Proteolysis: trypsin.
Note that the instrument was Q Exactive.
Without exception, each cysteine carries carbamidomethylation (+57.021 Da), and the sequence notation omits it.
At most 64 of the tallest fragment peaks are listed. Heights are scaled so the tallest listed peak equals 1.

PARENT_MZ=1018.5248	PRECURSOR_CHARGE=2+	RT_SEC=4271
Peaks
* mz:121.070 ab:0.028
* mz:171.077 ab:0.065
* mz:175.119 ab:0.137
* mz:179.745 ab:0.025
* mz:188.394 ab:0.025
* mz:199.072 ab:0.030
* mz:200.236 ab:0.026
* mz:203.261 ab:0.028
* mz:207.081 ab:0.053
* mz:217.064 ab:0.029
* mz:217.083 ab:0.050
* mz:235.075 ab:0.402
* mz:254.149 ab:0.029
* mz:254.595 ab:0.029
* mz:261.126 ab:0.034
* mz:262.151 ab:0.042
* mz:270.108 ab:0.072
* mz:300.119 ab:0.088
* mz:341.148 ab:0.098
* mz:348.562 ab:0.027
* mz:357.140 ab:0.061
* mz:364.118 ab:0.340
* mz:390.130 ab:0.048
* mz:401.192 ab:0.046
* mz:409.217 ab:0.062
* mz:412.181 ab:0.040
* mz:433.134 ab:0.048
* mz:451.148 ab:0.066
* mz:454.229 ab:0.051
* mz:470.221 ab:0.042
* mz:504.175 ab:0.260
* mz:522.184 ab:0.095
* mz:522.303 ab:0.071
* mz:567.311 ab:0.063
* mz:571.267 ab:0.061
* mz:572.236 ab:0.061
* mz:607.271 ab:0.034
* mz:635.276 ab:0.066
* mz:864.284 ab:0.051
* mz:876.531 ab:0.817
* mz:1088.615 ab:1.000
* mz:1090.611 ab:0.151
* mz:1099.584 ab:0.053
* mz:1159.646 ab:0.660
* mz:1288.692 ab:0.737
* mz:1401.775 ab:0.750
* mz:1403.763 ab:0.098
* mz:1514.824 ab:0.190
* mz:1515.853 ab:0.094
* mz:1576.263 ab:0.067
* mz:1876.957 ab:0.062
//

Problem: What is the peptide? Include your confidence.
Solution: M(ox)SESAIIEAPDGALIIFSR
Reliability: 99%

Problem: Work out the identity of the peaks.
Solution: 1088.615 (y10+), 876.531 (y8+), 1401.775 (y13+), 1288.692 (y12+), 1159.646 (y11+), 235.075 (b2+), 364.118 (b3+), 504.175 (b5-H2O+), 175.119 (y1+), 341.148 (int(APDG)), 522.184 (b5+), 300.119 (b3-CH4SO+), 270.108 (int(PDG)), 522.303 (y4+), 451.148 (b4+), 635.276 (b6+), 171.077 (b2-CH4SO+), 567.311 (int(PDGALI)), 409.217 (y3+), 207.081 (a2+), 454.229 (int(PDGAL)), 217.083 (int(SE)), 433.134 (b4-H2O+), 262.151 (y2+), 199.072 (int(SE-H2O)), 217.064 (b2-H2O+)